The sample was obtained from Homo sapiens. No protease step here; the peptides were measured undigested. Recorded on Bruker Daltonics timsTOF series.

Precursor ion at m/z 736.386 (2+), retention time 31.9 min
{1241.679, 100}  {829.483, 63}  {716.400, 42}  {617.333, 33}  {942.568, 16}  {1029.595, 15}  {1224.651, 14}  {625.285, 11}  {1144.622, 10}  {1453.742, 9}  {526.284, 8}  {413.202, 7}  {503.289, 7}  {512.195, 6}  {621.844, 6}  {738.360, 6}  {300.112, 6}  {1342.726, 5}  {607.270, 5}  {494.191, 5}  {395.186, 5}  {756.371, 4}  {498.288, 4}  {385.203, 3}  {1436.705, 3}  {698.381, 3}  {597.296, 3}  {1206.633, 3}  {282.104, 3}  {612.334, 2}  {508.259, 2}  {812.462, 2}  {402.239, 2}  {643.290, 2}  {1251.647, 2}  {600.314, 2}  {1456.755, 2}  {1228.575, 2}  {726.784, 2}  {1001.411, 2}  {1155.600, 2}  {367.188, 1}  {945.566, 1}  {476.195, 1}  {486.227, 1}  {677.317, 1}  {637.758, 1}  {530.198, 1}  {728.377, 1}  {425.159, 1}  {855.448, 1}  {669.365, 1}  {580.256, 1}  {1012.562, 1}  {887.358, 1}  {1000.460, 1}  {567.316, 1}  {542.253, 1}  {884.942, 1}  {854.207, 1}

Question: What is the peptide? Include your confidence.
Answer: ETPDSILVNTNLR
ID confidence: 99%

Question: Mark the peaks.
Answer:
- 282.104: int(PDS-H2O)
- 300.112: int(PDS)
- 402.239: y3
- 413.202: int(PDSI)
- 425.159: b4-H2O
- 503.289: y4
- 512.195: b5-H2O
- 526.284: int(PDSIL)
- 530.198: b5
- 600.314: y5-NH3
- 612.334: y11-H2O(2+)
- 617.333: y5
- 625.285: b6-H2O
- 643.290: b6
- 698.381: y6-H2O
- 716.400: y6
- 728.377: a7
- 738.360: b7-H2O
- 756.371: b7
- 812.462: y7-NH3
- 829.483: y7
- 855.448: b8
- 942.568: y8
- 1012.562: y9-NH3
- 1029.595: y9
- 1144.622: y10
- 1224.651: y11-NH3
- 1241.679: y11
- 1342.726: y12